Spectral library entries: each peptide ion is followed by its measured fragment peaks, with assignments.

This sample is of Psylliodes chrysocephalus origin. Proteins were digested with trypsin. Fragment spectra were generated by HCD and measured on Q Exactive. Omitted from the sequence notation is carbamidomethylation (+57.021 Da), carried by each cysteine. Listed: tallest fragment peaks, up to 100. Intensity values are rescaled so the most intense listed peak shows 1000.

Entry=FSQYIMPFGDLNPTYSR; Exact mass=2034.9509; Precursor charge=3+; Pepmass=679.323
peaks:
147.1128  123
159.1129  67
169.8344  68
169.8529  72
175.1189  299 [y1]
187.1082  62
197.1284  58
199.1085  50
199.1807  50
201.1236  81
215.1037  57
215.1384  65
216.0981  60
217.1341  178
219.0803  98
227.1020  105
228.1343  53
229.1199  63
240.0981  126
240.1344  51
245.1285  119
247.0750  69
249.1599  62
258.1093  118
271.1758  105
277.1544  83
279.0960  110
302.1495  54 [internal-PFG]
312.1607  219 [y5(2+)]
316.0964  174
317.2180  142
320.1252  53 [internal-FGD]
334.1063  62
345.1551  103 [b3-H2O]
352.1565  73
362.1700  110 [internal-PTY]
363.1667  162 [b3]
369.1406  50
374.1727  60
379.1612  85 [internal-SQY]
384.2591  69
389.1957  74
392.1808  170
405.2119  50 [internal-QYI]
409.2277  85
415.1620  91
417.1751  267 [internal-PFGD]
418.2659  344
425.2146  90 [y3]
453.7189  84
480.2573  97
491.8029  61
498.2363  51 [a4]
517.3339  340
526.2318  157 [b4]
527.2534  234
530.2661  79
548.2160  107
564.3505  536
576.7873  77
588.2663  77
594.2966  58
605.3021  77 [y5-H2O]
606.2919  58 [y5-NH3]
609.2997  222
611.3198  96 [a5]
623.3148  1000 [y5]
625.3074  76
630.4188  516
633.8087  216 [y11(2+)]
634.3055  234 [y11(2+) iso1]
639.3137  158 [b5]
644.2990  101
645.3107  54
652.3405  51
657.2739  54
662.3439  158
681.3403  194
699.3297  81 [y12(2+)]
734.3320  85
737.3568  427 [y6]
743.5023  321
748.3293  89
770.3553  143 [b6]
831.4561  55
850.4425  113 [y7]
866.4651  54
872.5473  191
906.4312  401
983.5846  61
984.5726  50
1000.6014  141
1022.4754  205
1025.5544  55
1053.4957  231 [b9-H2O]
1129.6447  131
1152.5676  91
1169.5555  110 [y10]
1266.6157  94 [y11]
1267.6013  164
$$$$
Probability correct: 99%

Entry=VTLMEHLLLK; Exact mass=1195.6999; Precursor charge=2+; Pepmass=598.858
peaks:
83.8164  36
84.0453  26 [E-H2O immonium]
84.0814  108 [K-NH3 immonium]
86.0970  461 [L/I immonium]
101.0716  26
104.0532  125 [M immonium]
110.0715  82 [H immonium]
112.0762  32
120.0810  212
128.1072  142
129.1023  194 [y1-H2O]
130.0864  138 [y1-NH3]
136.0758  157
138.0913  32
143.1178  27
147.1127  312 [y1]
155.0814  48
155.1178  46
159.0927  47
160.0790  488
169.1337  57
171.1129  36
173.1284  448 [a2]
175.1194  44
183.1125  158 [b2-H2O]
183.1492  774
187.1440  194
197.1274  46
199.1077  27
199.1801  26
200.1399  27
201.1234  380 [b2]
205.1005  418
209.0914  47
211.1440  376
215.1389  101
217.1368  90
221.1282  31
227.1022  59
233.0953  238
244.1656  59
245.1319  35
251.1497  66
260.1968  120 [y2]
296.1966  220 [b3-H2O]
312.1381  40
314.2068  45 [b3]
346.1759  28
373.2795  69 [y3]
374.1706  108
377.6918  214
380.1921  46 [internal-EHL]
381.2156  63
398.1488  35 [internal-MEH]
434.2317  27
442.2566  115 [y7(2+)]
464.2472  76
482.7600  129
486.3669  64 [y4]
493.2814  44
498.7991  264 [y8(2+)]
509.2373  43
511.2334  86 [internal-LMEH]
528.2799  92
537.2314  60
549.3231  261 [y9(2+)]
554.3151  35
556.3090  34
580.2742  36
582.3235  27
584.3063  36
596.3203  28
606.3610  29
608.2692  58
623.4250  131 [y5]
624.3149  131
711.3508  28 [b6]
725.3626  27
736.3599  28
737.4028  160
747.3723  33
752.4673  191 [y6]
754.3765  1000
813.4193  27
818.4080  35
824.4269  54 [b7]
838.4487  42
847.3738  27
848.3843  40
850.4861  65
867.4577  66
883.5066  334 [y7]
937.5254  43 [b8]
945.5195  27
951.5271  29
964.5131  265
995.4470  60
996.5977  213 [y8]
1097.6521  84
1098.6328  35
$$$$
Probability correct: 99%

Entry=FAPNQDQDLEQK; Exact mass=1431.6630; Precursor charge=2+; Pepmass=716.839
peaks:
115.0867  12
120.0810  137 [F immonium]
129.1021  99 [y1-H2O]
130.0869  35 [y1-NH3]
136.0756  11
147.1127  99 [y1]
159.0767  19
164.6888  13
167.0819  16
175.1198  46
179.1065  13
184.1091  39 [internal-PN-CO]
191.1174  159 [a2]
191.1344  10
201.1245  40
212.1030  150 [internal-PN]
219.1125  89 [b2]
223.7396  10
240.1363  15
243.1100  11 [internal-NQ]
248.1620  42
256.0932  11
257.1620  39 [y2-H2O]
258.1444  90 [y2-NH3]
270.1816  14
274.1025  265
275.1707  93 [y2]
312.1681  13
315.2013  80
323.1367  13
340.1611  77 [internal-PNQ]
355.1635  14
359.1939  62
386.2055  55 [y3-H2O]
387.1921  13 [y3-NH3]
404.2159  43 [y3]
438.1687  10
455.1885  75 [internal-PNQD]
473.2444  26
506.2487  12
517.2964  71 [y4]
523.2130  14
559.2680  32 [y9(2+)]
583.2556  12
590.7671  13
593.2828  39
598.7838  16 [y10-H2O(2+)]
599.2729  160 [y10-NH3(2+)]
607.7855  1000 [y10(2+)]
608.3954  12
632.3286  40 [y5]
643.3090  53 [y11(2+)]
644.3755  122
656.3727  17
681.2459  12
698.2837  58
699.3080  20
707.8379  13 [parent-H2O(2+)]
743.3670  21 [y6-NH3]
756.3506  53
760.3842  65 [y6]
795.3668  10
858.3945  11 [y7-NH3]
875.4112  94 [y7]
876.4278  34
885.3956  42
923.3878  11
940.4020  16
986.4538  55 [y8-NH3]
991.4238  13
1003.4650  78 [y8]
1045.4183  147
1100.4922  12 [y9-NH3]
1117.5105  96 [y9]
1118.5356  39
1128.4852  12
1158.5092  14 [b10]
1214.5608  111 [y10]
1215.5793  57
$$$$
Probability correct: 99%

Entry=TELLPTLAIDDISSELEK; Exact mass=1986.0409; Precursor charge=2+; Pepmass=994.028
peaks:
147.1131  32 [y1]
167.0814  74
170.0790  29
171.1125  40
173.1282  97
175.1189  85
181.0964  37
186.0877  37
199.1078  52
199.1807  45
201.1235  106
203.1025  77 [a2]
215.0847  60
231.0974  702 [b2]
235.1168  29
243.0798  137
244.0921  40
247.1073  34
260.1058  63
264.1329  37
284.0880  34
294.1809  61 [internal-LPT-H2O]
301.1137  40
312.1923  54 [internal-LPT]
326.1721  45 [b3-H2O]
334.1382  34
342.2011  27
343.1414  66
344.1813  1000 [b3]
349.1502  91
371.1382  996
373.1311  37
383.2288  101 [internal-PTLA]
402.2463  65
411.2237  27
424.2160  38
429.2294  34
429.2735  37 [a4]
439.2570  32 [b4-H2O]
441.2358  26
447.1507  30
457.2658  110 [b4]
464.1769  125
489.1792  36
496.3138  50 [internal-PTLAI]
506.2030  80
531.2881  57
534.2016  183
575.2115  26
591.2213  109
595.3044  63
605.3166  34 [y5]
611.3411  32 [internal-PTLAID]
655.3639  29 [b6]
660.3326  40
692.3467  101 [y6]
708.3668  51 [y13-H2O(2+)]
726.3794  44
750.3400  31
758.8748  435
765.8998  237 [y14(2+)]
805.4368  65 [y7]
822.4503  37
822.9351  27
824.3955  155
834.3066  53
839.4579  42
897.9289  265
901.3965  36
920.4573  69 [y8]
962.4496  91
982.4385  40
990.9623  474
1020.4514  94
1035.4828  175 [y9]
1055.4832  48
1064.4946  427
1113.5011  55
1122.0135  361
1123.4927  114
1148.5699  162 [y10]
1171.0200  28
1177.5341  76
1186.0482  71
1197.0298  29
1197.5308  56
1202.5918  30
1206.0474  65
1214.5540  353
1219.6056  260 [y11]
1296.0793  89
1329.7061  28
1332.6990  86 [y12]
1333.7229  33
1433.7357  73 [y13]
1499.7267  58
1500.7910  58
1512.7826  50 [y14-H2O]
1530.7902  815 [y14]
1643.8652  37 [y15]
$$$$
Probability correct: 99%

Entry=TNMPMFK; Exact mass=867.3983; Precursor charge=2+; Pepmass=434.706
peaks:
69.0705  21
70.0658  144 [P immonium]
72.0814  174
74.0607  255 [a1]
84.0451  48
84.0814  97 [K-NH3 immonium]
86.0970  1000
87.0559  18 [N immonium]
101.0713  28
104.0533  67 [M immonium]
108.8130  44
108.8226  29
112.0871  18
113.0348  19
120.0810  196 [F immonium]
127.0876  14
129.0661  74
129.1024  128 [y1-H2O]
130.0866  81 [y1-NH3]
136.0755  55
143.1182  43
147.1129  172 [y1]
158.0920  38
162.0915  15
170.0927  16
171.0772  34
171.1127  48
172.0718  23
173.1285  16
175.1190  532
181.0615  27
183.1496  37
185.1649  714
187.1077  16
188.1023  31 [a2]
198.0874  32 [b2-H2O]
199.0712  40 [b2-NH3]
199.1810  96
201.1053  30
204.1346  26
205.0637  39
207.1129  71
211.1440  40
213.1598  246
216.0979  332 [b2]
226.1178  29
226.1552  29
229.0991  52
233.1651  128
234.1454  18
235.1076  27
254.1138  57
254.1499  21
257.1620  30
258.1435  43
261.1598  78
261.6418  17 [y4(2+)]
268.1675  17
271.1757  46
275.1711  64
284.1973  71
290.1490  18
294.1812  120 [y2]
302.1158  15
318.1482  37
330.1122  37 [b3-NH3]
339.2027  93
343.2092  17
360.1424  19 [internal-MPM]
370.1903  35
376.1663  30 [internal-PMF]
378.7030  207
384.7526  64
400.2351  79
402.1893  29
402.7002  64
403.2088  24
405.2084  16
413.2107  17
417.2614  16
418.2447  107
425.2241  39 [y3]
426.2218  16
468.2853  15
485.3082  389
504.2447  24
522.2751  181 [y4]
531.2882  20
551.2578  91
584.3796  35
635.2857  32
640.3174  20
641.3130  40
642.3424  20
653.3134  47 [y5]
654.3253  17
655.4139  172
659.3484  16
722.3073  31 [b6]
754.4805  26
$$$$
Probability correct: 99%